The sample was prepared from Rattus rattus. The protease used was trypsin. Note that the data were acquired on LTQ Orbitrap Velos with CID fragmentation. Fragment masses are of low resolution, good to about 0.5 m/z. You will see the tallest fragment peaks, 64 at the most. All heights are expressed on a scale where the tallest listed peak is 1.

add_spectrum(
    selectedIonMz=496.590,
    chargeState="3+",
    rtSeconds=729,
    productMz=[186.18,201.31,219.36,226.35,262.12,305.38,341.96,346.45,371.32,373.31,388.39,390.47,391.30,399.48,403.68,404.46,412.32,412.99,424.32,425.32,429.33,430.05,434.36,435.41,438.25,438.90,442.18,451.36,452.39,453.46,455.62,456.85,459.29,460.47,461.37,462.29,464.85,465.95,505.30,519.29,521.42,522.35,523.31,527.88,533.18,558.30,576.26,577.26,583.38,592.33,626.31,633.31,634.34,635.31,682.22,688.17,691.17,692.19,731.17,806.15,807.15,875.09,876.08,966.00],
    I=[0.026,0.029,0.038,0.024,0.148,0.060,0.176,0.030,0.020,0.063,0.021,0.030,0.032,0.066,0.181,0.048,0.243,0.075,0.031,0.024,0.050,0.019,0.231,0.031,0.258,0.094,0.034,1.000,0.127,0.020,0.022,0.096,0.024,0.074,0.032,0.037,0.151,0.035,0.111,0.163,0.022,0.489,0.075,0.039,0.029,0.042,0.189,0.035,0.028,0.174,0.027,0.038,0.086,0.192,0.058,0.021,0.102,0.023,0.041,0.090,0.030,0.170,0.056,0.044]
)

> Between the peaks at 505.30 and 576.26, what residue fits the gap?
The two peaks differ by 70.96; this matches alanine (A), residue mass 71.04.

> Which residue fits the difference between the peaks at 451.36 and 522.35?
It works out to 70.99, which fits alanine (A) (residue mass 71.04).

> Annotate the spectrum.
451.36 y_1 +K[+304.2054]
522.35 y_2 +A
341.96 y_3++ +C[+57.0215]
456.85 y_5++ +DD
527.88 y_7++ +AA
505.30 b_2 +[+304.2054]-EA
576.26 b_3 +A
691.17 b_4 +D
806.15 b_5 +D
403.68 b_5++
558.30 b_3-H2O
434.36 b_1 or y_1-NH3
452.39 y_1 13C
523.31 y_2 13C
577.26 b_3 13C
692.19 b_4 13C
807.15 b_5 13C

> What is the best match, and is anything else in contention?
[+304.2054]-EAADDC[+57.0215]AK[+304.2054] (99%)

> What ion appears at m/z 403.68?
Peak at m/z 403.68, assigned b_5++: the first 5 residues (EAADD), charge 2+.

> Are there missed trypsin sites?
Missed cleavages: none.

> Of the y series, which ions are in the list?
y1, y2, y3, y5 and y7.

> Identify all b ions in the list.
b2, b3, b4 and b5.